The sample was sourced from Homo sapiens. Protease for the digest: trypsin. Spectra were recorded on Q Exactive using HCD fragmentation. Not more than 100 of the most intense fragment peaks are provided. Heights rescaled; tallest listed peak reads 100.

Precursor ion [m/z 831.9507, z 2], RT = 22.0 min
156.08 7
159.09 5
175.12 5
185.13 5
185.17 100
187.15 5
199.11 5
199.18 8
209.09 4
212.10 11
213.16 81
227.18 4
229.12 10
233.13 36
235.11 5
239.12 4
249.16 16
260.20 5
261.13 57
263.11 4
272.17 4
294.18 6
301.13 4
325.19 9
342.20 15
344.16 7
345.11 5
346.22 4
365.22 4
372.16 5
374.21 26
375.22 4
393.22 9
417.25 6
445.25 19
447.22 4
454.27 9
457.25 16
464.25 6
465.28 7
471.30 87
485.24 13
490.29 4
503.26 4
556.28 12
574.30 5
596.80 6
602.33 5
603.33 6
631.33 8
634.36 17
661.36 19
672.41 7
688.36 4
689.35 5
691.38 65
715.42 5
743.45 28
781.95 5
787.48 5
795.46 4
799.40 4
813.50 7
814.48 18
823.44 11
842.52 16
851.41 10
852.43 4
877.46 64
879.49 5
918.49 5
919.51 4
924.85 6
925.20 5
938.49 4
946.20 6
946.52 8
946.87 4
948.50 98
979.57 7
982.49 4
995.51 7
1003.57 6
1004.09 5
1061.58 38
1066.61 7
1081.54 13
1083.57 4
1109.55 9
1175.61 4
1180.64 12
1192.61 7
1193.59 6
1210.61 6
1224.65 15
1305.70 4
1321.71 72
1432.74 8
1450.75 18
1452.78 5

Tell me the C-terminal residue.
Lysine, i.e. K.

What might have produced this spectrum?
IVEPYIAWGYPNLK
Probability correct: 99%

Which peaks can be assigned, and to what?
159.09 is imm W; 185.13 is internal-IA; 185.17 is a2; 212.10 is internal-PN; 213.16 is b2; 229.12 is internal-VE; 233.13 is internal-PY-CO; 260.20 is y2; 261.13 is internal-PY; 325.19 is internal-PNL; 342.20 is b3; 374.21 is internal-PYI; 445.25 is internal-PYIA; 454.27 is y4-NH3; 471.30 is y4; 602.33 is b5; 631.33 is internal-PYIAW; 634.36 is y5; 661.36 is y11²⁺; 691.38 is y6; 823.44 is parent-NH3²⁺; 877.46 is y7; 948.50 is y8; 1061.58 is y9; 1192.61 is b10; 1224.65 is y10; 1321.71 is y11; 1432.74 is y12-H2O; 1450.75 is y12

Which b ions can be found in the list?
b2, b3, b5 and b10.

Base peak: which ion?
The peak at m/z 185.17 comes from a2, that is, the first 2 residues (IV), charge 1+, minus CO.

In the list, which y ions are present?
y2, y4, y5, y6, y7, y8, y9, y10, y11 and y12.

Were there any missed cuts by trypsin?
No missed sites.